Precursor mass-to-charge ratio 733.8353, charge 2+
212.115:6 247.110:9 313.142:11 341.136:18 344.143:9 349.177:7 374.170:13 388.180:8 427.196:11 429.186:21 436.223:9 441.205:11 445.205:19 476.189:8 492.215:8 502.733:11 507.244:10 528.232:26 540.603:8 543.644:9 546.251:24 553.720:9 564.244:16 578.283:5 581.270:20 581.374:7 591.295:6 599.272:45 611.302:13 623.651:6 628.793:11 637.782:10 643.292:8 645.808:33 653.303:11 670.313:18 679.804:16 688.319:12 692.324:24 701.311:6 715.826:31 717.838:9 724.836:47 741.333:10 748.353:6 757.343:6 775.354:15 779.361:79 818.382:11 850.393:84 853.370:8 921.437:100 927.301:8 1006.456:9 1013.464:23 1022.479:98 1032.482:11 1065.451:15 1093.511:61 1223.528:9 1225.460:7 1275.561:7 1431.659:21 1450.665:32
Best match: SASQATAASNAASSSR (0.99)
Molecular formula: C55H95N21O26; Calculated mass: 1465.6757 Da; Precursor error: -13.4 ppm; Bonds covered: 11 of 15; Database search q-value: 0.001; Protein match: Fibroin 2A (A0A8K1SRZ6); Neutral mass: 1465.656 Da; Peptide ends: one end was not made by the enzyme; Residues the ladder does not order: S1-S3, S14-R16
Interpreted peaks: {"y(10)": 921.44, "y(11)": 1022.48, "y(9)": 850.39, "y(8)": 779.36, "y(12)": 1093.51, "p-H2O^2": 724.84, "b(7)-H2O": 599.27, "y(14)-H2O^2": 645.81, "b(6)-H2O": 528.23, "b(6)": 546.25, "y(7)": 692.32, "b(12)-H2O": 1013.46, "b(5)": 445.21, "b(8)-H2O": 670.31, "b(9)": 775.35, "y(13)^2": 611.30, "b(4)": 374.17, "b(8)": 688.32, "y(11)-H2O^2": 502.73, "b(5)-H2O": 427.20, "y(5)": 507.24, "y(4)": 436.22, "int(SQAT)": 388.18, "y(3)": 349.18, "b(15)-NH3": 1275.56, "b(9)-H2O": 757.34, "y(6)": 578.28}

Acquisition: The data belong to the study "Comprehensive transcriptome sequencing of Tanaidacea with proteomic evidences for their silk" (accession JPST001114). This one is from Zeuxo ezoensis. Peptides were generated by digestion with trypsin. Instrument of acquisition: timsTOF Pro.